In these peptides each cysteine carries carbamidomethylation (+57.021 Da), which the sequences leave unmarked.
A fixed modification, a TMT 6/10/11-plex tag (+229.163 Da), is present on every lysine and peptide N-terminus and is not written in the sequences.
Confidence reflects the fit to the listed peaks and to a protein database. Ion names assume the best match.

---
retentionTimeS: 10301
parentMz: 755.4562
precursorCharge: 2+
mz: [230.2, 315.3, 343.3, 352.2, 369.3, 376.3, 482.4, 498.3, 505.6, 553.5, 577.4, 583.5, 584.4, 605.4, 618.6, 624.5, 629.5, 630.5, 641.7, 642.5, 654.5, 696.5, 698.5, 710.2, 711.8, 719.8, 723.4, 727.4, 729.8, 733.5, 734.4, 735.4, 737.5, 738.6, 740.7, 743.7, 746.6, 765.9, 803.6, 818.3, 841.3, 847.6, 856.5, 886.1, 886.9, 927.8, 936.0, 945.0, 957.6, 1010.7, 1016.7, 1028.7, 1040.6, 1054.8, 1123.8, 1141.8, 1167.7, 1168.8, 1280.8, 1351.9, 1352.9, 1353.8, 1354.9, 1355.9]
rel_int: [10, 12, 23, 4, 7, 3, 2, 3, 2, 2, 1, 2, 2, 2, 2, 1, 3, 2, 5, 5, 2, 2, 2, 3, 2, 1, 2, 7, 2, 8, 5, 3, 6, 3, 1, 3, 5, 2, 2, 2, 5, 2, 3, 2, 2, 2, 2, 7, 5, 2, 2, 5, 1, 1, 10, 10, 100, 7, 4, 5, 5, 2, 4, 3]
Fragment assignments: 369.3 = y3+, 482.4 = y4+, 583.5 = y5+, 856.5 = y7+, 957.6 = y8+, 1167.7 = y10+, 343.3 = b1+, 553.5 = b3+, 654.5 = b4+, 1028.7 = b7+, 1141.8 = b8+, 352.2 = y3-NH3+, 1010.7 = b7-H2O+, 1123.8 = b8-H2O+, 315.3 = a1+, 746.6 = prec-H2O++, 1168.8 = y10+ isotope
Likeliest peptide: LPITCLTIPPR
How sure: confident, 99%
Molecular formula: C66[13C]4H121N16[15N]O17S
Error: +1.8 ppm
Share of listed intensity explained: 58%
Cleavages seen: 6 of 10
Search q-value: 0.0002
Source protein: Serine/threonine-protein kinase PLK1 (PLK1, P53350)
Position in protein: 314-324
Taxon: Homo sapiens
Measured neutral mass: 1508.898 Da

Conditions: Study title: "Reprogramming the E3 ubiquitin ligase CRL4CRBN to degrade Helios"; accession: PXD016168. The sample originates from Homo sapiens. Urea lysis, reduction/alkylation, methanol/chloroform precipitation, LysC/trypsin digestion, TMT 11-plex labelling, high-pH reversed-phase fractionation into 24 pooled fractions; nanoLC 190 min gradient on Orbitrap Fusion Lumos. Conditions of this sample: run type: fraction series; strain: Jurkat; material: cells; health: T-cell acute lymphoblastic leukemia cell line; time: 4 hours; tmt channels: vehicle (DMSO) x3, ALV1 1 µM, ALV2 1 µM; fraction: 18. The proteins were cleaved with trypsin. MS2 spectra: CID, acquired on Orbitrap Fusion Lumos. Fragment masses are of low resolution, good to about 0.5 m/z.